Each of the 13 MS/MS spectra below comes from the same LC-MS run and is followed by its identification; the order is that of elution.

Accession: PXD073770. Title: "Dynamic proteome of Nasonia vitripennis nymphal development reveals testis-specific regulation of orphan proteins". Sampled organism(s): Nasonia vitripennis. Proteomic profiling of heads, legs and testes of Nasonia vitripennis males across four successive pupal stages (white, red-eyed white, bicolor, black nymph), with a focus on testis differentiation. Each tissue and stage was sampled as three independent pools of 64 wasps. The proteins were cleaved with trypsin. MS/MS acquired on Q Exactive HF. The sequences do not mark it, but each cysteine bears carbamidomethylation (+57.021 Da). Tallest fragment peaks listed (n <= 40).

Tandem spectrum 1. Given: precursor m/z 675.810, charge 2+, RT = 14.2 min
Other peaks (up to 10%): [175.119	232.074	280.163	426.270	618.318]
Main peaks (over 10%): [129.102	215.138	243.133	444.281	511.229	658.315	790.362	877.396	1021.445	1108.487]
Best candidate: IESGSSGDSEVQR
Certainty: very high, 99%
Mods: none | Share of listed intensity explained: 61% | Bond coverage: 6 of 12 | Residues whose order the peaks leave open: I1-E2, G4-S5, G7-D8, S9-Q12
Peak annotations:
* 175.12 = y1
* 215.14 = a2
* 243.13 = b2
* 511.23 = y10++
* 618.32 = y5
* 790.36 = y7
* 877.40 = y8
* 1021.45 = y10
* 1108.49 = y11

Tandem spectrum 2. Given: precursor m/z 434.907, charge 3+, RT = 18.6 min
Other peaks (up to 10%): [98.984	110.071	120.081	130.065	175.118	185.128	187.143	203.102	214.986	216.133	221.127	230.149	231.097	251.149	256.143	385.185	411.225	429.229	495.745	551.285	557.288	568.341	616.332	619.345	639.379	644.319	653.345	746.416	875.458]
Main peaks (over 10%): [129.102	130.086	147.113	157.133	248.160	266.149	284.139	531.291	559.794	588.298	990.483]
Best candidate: ALKDESKPWTK
Certainty: very high, 99%
Mods: none | Share of listed intensity explained: 79% | Bond coverage: 9 of 10 | Residues whose order the peaks leave open: P8-W9
Peak annotations:
* 129.10 = y1-H2O
* 130.09 = y1-NH3
* 147.11 = y1
* 157.13 = a2
* 185.13 = b2
* 216.13 = internal SK
* 230.15 = y2-H2O
* 248.16 = y2
* 256.14 = internal PW-CO
* 266.15 = y4++
* 284.14 = internal PW
* 385.19 = internal PWT
* 411.23 = b4-NH3
* 429.23 = p-NH3+++
* 495.75 = y8++
* 531.29 = y4
* 551.29 = y9-NH3++
* 557.29 = b5
* 559.79 = y9++
* 616.33 = y10++
* 644.32 = b6
* 746.42 = y6
* 875.46 = y7
* 990.48 = y8

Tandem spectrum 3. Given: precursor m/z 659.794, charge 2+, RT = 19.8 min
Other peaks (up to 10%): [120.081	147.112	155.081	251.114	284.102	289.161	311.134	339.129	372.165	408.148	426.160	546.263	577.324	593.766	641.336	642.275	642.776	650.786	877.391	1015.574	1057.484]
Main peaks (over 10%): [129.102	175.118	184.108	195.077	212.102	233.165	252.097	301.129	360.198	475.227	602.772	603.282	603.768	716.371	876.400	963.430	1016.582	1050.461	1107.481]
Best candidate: NPGSSCLGADANR
Certainty: very high, 99%
Mods: only the fixed ones | Share of listed intensity explained: 73% | Bond coverage: 12 of 12 | Residues whose order the peaks leave open: none
Peak annotations:
* 155.08 = internal PG
* 175.12 = y1
* 184.11 = a2
* 195.08 = b2-NH3
* 212.10 = b2
* 251.11 = b3-H2O
* 252.10 = b3-NH3
* 289.16 = y2
* 339.13 = b4-NH3
* 360.20 = y3
* 426.16 = b5-NH3
* 475.23 = y4
* 546.26 = y5
* 593.77 = y12-H2O++
* 602.77 = y12++
* 603.28 = y6
* 650.79 = p-H2O++
* 716.37 = y7
* 876.40 = y8
* 963.43 = y9
* 1050.46 = y10
* 1107.48 = y11

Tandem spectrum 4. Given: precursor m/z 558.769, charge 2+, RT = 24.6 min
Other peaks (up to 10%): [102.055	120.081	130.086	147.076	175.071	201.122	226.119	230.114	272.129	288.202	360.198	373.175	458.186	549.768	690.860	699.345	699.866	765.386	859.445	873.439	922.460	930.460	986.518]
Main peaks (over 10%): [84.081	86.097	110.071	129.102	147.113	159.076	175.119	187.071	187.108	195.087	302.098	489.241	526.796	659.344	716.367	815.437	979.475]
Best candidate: DADVGVAEANR
Certainty: very high, 99%
Mods: none | Share of listed intensity explained: 50% | Bond coverage: 7 of 10 | Residues whose order the peaks leave open: D1-A2, V6-A7, A9-N10
Peak annotations:
* 102.06 = Imm-E
* 159.08 = a2
* 175.12 = y1
* 187.07 = b2
* 272.13 = y5-NH3++
* 302.10 = b3
* 360.20 = y3
* 458.19 = b5
* 489.24 = y4
* 549.77 = p-H2O++
* 659.34 = y6
* 699.35 = y7-NH3
* 716.37 = y7
* 815.44 = y8
* 930.46 = y9

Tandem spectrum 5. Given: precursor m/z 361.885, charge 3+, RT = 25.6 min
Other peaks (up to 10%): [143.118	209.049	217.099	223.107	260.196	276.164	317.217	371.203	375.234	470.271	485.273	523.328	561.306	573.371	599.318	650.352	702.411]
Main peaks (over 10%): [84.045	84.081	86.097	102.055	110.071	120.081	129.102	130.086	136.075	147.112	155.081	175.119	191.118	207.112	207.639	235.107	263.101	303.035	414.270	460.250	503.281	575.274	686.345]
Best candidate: EKVLAEPGIK
Certainty: high, 90%
Mods: none | Share of listed intensity explained: 34% | Bond coverage: 4 of 9 | Residues whose order the peaks leave open: E1-E6
Peak annotations:
* 84.05 = Imm-E-H2O
* 84.08 = Imm-K-NH3
* 86.10 = Imm-L/I
* 102.06 = a1
* 129.10 = y1-H2O
* 130.09 = y1-NH3
* 147.11 = y1
* 207.64 = y4++
* 260.20 = y2
* 317.22 = y3
* 414.27 = y4

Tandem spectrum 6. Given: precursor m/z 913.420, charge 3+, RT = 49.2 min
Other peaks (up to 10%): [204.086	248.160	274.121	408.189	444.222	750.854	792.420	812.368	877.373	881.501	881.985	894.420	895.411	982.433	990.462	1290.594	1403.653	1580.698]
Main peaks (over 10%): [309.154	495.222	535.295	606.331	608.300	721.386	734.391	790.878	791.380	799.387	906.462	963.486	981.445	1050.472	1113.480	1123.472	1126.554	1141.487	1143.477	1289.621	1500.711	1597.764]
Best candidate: VINHAAQCSCPPNYYGNALISCTK
Certainty: very high, 99%
Mods: only the fixed ones | Share of listed intensity explained: 86% | Bond coverage: 18 of 23 | Residues whose order the peaks leave open: V1-A5, T23-K24
Peak annotations:
* 248.16 = y2
* 309.15 = internal PPN
* 408.19 = y3
* 495.22 = y4
* 535.30 = b5
* 606.33 = b6
* 608.30 = y5
* 721.39 = y6
* 734.39 = b7
* 750.85 = y13++
* 790.88 = y14-NH3++
* 791.38 = y14-NH3++ isotope
* 792.42 = y7
* 799.39 = y14++
* 894.42 = b8
* 906.46 = y8
* 963.49 = y9
* 981.45 = b9
* 1113.48 = a10
* 1123.47 = b10-H2O
* 1126.55 = y10
* 1141.49 = b10
* 1289.62 = y11
* 1403.65 = y12
* 1500.71 = y13
* 1597.76 = y14

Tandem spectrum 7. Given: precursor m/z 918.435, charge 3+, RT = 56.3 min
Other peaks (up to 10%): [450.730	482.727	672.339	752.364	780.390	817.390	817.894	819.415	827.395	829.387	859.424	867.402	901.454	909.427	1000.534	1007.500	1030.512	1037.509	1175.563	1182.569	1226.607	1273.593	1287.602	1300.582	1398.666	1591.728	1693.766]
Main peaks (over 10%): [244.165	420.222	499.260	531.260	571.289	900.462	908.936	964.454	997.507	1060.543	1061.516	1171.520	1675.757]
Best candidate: QKYPELQIDGENYNPPGANM[+15.9949]M[+15.9949]LAK
Certainty: high, 90%
Mods: oxidation on M20 and oxidation on M21 | Share of listed intensity explained: 61% | Bond coverage: 6 of 23 | Residues whose order the peaks leave open: Q1-Y3, P4-I8, D9-Y13, G17-K24
Peak annotations:
* 420.22 = b3
* 450.73 = y9-CH4SO++
* 482.73 = y9++
* 499.26 = b4-H2O
* 531.26 = y10++
* 867.40 = y8
* 900.46 = y9-CH4SO
* 964.45 = y9
* 997.51 = y10-CH4SO
* 1000.53 = b8
* 1061.52 = y10
* 1175.56 = y11
* 1398.67 = b12-NH3
* 1675.76 = b14-NH3

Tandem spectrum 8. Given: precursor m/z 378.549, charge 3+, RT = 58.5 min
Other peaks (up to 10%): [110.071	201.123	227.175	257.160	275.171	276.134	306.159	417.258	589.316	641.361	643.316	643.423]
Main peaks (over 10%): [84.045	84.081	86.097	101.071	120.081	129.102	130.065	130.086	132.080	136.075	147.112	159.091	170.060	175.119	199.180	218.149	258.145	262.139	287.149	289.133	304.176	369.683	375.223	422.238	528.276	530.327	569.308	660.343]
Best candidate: FRIQDVLDK
Certainty: very high, 99%
Mods: none | Share of listed intensity explained: 53% | Bond coverage: 7 of 8 | Residues whose order the peaks leave open: F1-R2
Peak annotations:
* 84.05 = Imm-Q-NH3
* 84.08 = Imm-K-NH3
* 86.10 = Imm-L/I
* 101.07 = Imm-Q
* 120.08 = Imm-F
* 129.10 = y1-H2O
* 130.09 = y1-NH3
* 147.11 = y1
* 262.14 = y2
* 287.15 = b2-NH3
* 304.18 = b2
* 375.22 = y3
* 417.26 = b3
* 589.32 = y5
* 643.32 = b5-NH3
* 660.34 = b5

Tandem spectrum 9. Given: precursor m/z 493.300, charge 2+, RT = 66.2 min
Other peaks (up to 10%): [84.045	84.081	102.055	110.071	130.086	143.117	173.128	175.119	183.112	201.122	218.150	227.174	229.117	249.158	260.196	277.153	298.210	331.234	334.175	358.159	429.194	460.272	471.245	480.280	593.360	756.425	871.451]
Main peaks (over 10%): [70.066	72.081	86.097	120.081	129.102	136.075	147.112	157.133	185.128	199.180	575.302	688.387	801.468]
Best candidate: ALLIDEIAK
Certainty: very high, 99%
Mods: none | Share of listed intensity explained: 78% | Bond coverage: 7 of 8 | Residues whose order the peaks leave open: A1-L2
Peak annotations:
* 84.05 = Imm-E-H2O
* 84.08 = Imm-K-NH3
* 86.10 = Imm-L/I
* 102.06 = Imm-E
* 129.10 = y1-H2O
* 130.09 = y1-NH3
* 147.11 = y1
* 157.13 = a2
* 185.13 = b2
* 199.18 = internal LL-CO
* 201.12 = y2-NH3
* 218.15 = y2
* 227.17 = internal LL
* 229.12 = internal ID
* 298.21 = b3
* 331.23 = y3
* 358.16 = internal IDE
* 429.19 = internal DEIA
* 460.27 = y4
* 471.25 = internal LIDE
* 575.30 = y5
* 688.39 = y6
* 801.47 = y7

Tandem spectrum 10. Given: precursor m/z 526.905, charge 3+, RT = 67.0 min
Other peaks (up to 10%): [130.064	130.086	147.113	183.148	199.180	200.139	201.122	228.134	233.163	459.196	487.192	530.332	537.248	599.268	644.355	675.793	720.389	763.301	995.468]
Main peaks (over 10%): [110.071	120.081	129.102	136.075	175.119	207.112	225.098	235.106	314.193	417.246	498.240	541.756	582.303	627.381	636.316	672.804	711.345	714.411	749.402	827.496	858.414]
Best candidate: AYFDSHFEPFYR
Certainty: very high, 99%
Mods: none | Share of listed intensity explained: 65% | Bond coverage: 8 of 11 | Residues whose order the peaks leave open: A1-Y2, P9-Y11
Peak annotations:
* 110.07 = Imm-H
* 120.08 = Imm-F
* 136.08 = Imm-Y
* 175.12 = y1
* 207.11 = a2
* 225.10 = internal SH
* 235.11 = b2
* 487.19 = internal FDSH
* 498.24 = y7++
* 541.76 = y8++
* 582.30 = y4
* 599.27 = y9++
* 672.80 = y10++
* 711.35 = y5
* 858.41 = y6
* 995.47 = y7
Likely co-fragmented peptide: KFNM[+15.9949]VIISPILER/3 at m/z 525.97, with y3 417.25, y4 530.33, b4 537.25, y5 627.38, b5 636.32, y6 714.41, b6 749.40, y7 827.50

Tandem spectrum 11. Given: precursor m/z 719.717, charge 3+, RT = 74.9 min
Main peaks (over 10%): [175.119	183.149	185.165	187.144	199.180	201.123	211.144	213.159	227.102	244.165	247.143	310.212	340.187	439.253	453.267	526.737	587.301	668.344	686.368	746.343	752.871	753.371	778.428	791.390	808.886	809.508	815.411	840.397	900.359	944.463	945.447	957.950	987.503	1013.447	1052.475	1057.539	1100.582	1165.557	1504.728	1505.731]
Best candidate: GAEYEKLPVILEEVQFHR
Certainty: high, 90%
Mods: none | Share of listed intensity explained: 19% | Bond coverage: 8 of 17 | Residues whose order the peaks leave open: G1-L7, P8-V9, Q15-H17
Peak annotations:
* 175.12 = y1
* 587.30 = y4
* 686.37 = y5
* 791.39 = b7
* 815.41 = y6
* 944.46 = y7
* 987.50 = b9
* 1057.54 = y8
* 1100.58 = b10
Likely co-fragmented peptide: IVPIVEPEILPDGDHDLQR/3 at m/z 719.05, with b2 213.16, b3 310.21, y5 668.34, y9 1052.48, y10 1165.56, y13 1504.73

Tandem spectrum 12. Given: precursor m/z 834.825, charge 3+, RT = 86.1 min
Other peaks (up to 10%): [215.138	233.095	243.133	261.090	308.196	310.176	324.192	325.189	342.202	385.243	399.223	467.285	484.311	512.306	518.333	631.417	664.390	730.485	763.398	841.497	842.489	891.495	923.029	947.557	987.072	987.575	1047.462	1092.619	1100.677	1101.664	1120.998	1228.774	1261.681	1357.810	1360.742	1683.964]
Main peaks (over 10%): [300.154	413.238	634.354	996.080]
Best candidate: AVELVPPLPIIVQELKEPNIYK
Certainty: very high, 99%
Mods: none | Share of listed intensity explained: 82% | Bond coverage: 11 of 21 | Residues whose order the peaks leave open: A1-E3, P7-L8, P9-I11, Q13-L15, P18-I20, Y21-K22
Peak annotations:
* 215.14 = internal EL-CO
* 243.13 = internal EL
* 300.15 = b3
* 308.20 = internal PPL
* 310.18 = y2
* 324.19 = internal VEL-H2O
* 342.20 = internal VEL
* 385.24 = a4
* 413.24 = b4
* 484.31 = a5
* 512.31 = b5
* 518.33 = internal PPLPI
* 631.42 = internal PPLPII
* 634.35 = y5
* 763.40 = y6
* 842.49 = y14++
* 891.50 = y7
* 947.56 = y16++
* 987.07 = y17-H2O++
* 987.58 = y17-NH3++
* 996.08 = y17++
* 1261.68 = y10
* 1360.74 = y11
* 1683.96 = y14

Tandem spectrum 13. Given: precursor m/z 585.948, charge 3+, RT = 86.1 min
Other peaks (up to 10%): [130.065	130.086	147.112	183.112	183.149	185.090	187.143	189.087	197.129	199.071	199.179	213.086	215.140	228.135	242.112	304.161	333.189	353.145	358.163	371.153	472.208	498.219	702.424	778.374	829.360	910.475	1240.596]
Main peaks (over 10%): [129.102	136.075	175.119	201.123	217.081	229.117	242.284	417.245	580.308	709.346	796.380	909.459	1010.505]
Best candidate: DLESATETLSEYLER
Certainty: very high, 99%
Mods: none | Share of listed intensity explained: 81% | Bond coverage: 11 of 14 | Residues whose order the peaks leave open: D1-L2, S4-A5, T6-E7
Peak annotations:
* 136.08 = Imm-Y
* 175.12 = y1
* 187.14 = internal TL-CO
* 189.09 = internal ES-CO
* 197.13 = internal TL-H2O
* 199.07 = internal ES-H2O
* 201.12 = a2
* 215.14 = internal TL
* 217.08 = internal ES
* 229.12 = b2
* 304.16 = y2
* 358.16 = b3
* 417.25 = y3
* 498.22 = b5-H2O
* 580.31 = y4
* 709.35 = y5
* 778.37 = y6-H2O
* 796.38 = y6
* 829.36 = b8-H2O
* 909.46 = y7
* 1010.51 = y8
* 1240.60 = y10